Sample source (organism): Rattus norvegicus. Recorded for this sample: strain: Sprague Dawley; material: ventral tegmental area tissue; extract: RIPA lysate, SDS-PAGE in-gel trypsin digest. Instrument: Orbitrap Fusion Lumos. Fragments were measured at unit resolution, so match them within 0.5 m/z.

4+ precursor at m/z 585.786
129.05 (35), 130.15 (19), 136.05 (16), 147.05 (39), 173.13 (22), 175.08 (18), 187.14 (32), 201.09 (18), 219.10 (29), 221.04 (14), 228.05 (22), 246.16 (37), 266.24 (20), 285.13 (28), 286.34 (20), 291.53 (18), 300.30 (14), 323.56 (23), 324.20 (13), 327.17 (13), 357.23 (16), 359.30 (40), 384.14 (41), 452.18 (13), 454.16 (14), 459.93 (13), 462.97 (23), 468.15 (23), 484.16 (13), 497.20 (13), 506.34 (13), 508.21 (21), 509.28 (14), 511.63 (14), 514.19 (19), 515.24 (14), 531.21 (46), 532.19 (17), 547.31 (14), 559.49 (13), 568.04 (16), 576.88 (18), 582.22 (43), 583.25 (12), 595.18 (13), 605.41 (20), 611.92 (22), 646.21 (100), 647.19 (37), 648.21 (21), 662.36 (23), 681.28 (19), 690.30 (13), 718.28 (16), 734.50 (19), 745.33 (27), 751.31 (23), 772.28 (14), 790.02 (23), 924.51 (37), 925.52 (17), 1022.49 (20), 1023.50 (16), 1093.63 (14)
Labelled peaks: 147.05 -> y1, 246.16 -> y2, 173.13 -> y3 2+, 508.21 -> y4, 751.31 -> y6, 1022.49 -> y9, 1093.63 -> y10, 547.31 -> y10 2+, 662.36 -> y12 2+, 734.50 -> y14 2+, 285.13 -> b2, 384.14 -> b3, 531.21 -> b4, 266.24 -> b4 2+, 646.21 -> b5, 323.56 -> b5 2+, 745.33 -> b6, 129.05 -> y1-H2O, 327.17 -> y3-H2O, 611.92 -> y11 2+ or b17 3+, 136.05 -> immonium Y, 532.19 -> b4 iso1, 647.19 -> b5 iso1, 1023.50 -> y9 iso1
Candidate peptides: {"M[+15.9949]HVM[+15.9949]DVQGSTEASAIKDYVVK": 0.99}
Theoretical neutral mass: 2339.1137 Da; Protein's organism: Rattus norvegicus; Stretches of unproven order: M1-H2, G8-S9, T10-E11, S13-I15, K16-D17